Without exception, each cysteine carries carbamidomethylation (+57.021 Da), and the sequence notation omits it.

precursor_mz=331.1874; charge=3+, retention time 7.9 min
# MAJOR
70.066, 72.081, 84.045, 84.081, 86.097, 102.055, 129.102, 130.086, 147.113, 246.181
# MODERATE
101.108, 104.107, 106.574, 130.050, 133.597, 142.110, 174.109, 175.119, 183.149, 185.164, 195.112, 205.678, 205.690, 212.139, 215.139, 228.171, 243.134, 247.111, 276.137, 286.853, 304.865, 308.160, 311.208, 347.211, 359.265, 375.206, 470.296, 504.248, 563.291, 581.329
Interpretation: KM[+15.9949]VEEIVK (confidence 99%)
Formula: C43H78N10O14S
Monoisotopic mass: 990.5420 Da
Error: -1.6 ppm
Explained intensity: 75%
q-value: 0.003
Protein match: Fibrinogen gamma chain (Fgg, Q8VCM7)
Neutral mass: 990.540 Da
Ion assignments:
147.113: y(1)
246.181: y(2)
359.265: y(3)
276.137: b(2)
375.206: b(3)
504.248: b(4)
129.102: y(1)-H2O
130.086: y(1)-NH3
228.171: y(2)-H2O
470.296: y(4)-H2O
212.139: b(2)-CH4SO
311.208: b(3)-CH4SO
101.108: a(1)
347.211: a(3)
215.139: internal-EI-CO
243.134: internal-EI
247.111: internal-M[+15.9949]V
72.081: Imm-V
84.045: Imm-E-H2O
84.081: Imm-K-NH3
86.097: Imm-L/I
102.055: Imm-E

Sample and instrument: Source organism: Mus musculus. Sample details: treatment: IgG control pull-down. Digest: trypsin. Tandem mass spectra were obtained on Q Exactive by means of HCD fragmentation.